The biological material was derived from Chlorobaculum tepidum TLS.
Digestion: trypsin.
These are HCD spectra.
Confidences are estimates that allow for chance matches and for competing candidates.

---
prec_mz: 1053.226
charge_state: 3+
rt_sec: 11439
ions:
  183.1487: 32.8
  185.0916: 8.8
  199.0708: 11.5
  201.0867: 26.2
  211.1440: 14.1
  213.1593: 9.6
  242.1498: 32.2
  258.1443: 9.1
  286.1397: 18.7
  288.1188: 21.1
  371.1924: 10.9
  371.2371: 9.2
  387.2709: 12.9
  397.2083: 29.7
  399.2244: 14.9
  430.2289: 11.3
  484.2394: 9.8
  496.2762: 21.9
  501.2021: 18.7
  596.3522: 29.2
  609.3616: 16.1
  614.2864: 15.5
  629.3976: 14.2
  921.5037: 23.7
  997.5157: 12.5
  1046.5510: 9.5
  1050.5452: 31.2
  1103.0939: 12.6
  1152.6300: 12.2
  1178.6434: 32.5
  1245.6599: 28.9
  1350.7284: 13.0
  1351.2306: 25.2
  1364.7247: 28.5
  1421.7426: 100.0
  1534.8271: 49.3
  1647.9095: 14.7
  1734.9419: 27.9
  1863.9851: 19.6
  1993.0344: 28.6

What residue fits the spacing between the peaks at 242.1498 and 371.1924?
Gap of 129.0426 observed, consistent with residue mass 129.0426 for glutamate (E).

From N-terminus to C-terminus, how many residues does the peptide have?
Its length is 28 residues.

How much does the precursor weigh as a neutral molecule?
3156.656 Da, i.e. (m/z − 1.00728) × 3.

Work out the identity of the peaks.
y3 (387.2709); y5 (629.3976); y7 (921.5037); y8 (1050.5452); y9 (1178.6434); y10 (1364.7247); y11 (1421.7426); y12 (1534.8271); y13 (1647.9095); y14 (1734.9419); y15 (1863.9851); y16 (1993.0344); y17^2+ (1046.5510); y18^2+ (1103.0939); y19^2+ (1152.6300); y21^2+ (1245.6599); y23^2+ (1350.7284); b3 (242.1498); b4 (371.1924); internal PI-28 (183.1487); internal SP (185.0916); internal AE (201.0867); internal PI (211.1440); internal VL (213.1593); internal KE (258.1443); internal GEV (286.1397); internal AES (288.1188); internal PIGE (397.2083); internal IGEV (399.2244); internal PIGEV (496.2762); internal PIGEVL (609.3616); y23^2+ 13C (1351.2306)

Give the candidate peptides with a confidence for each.
GLAESPIGEVLVEESLIGWKEYELEVIR
Match confidence: secure, 99%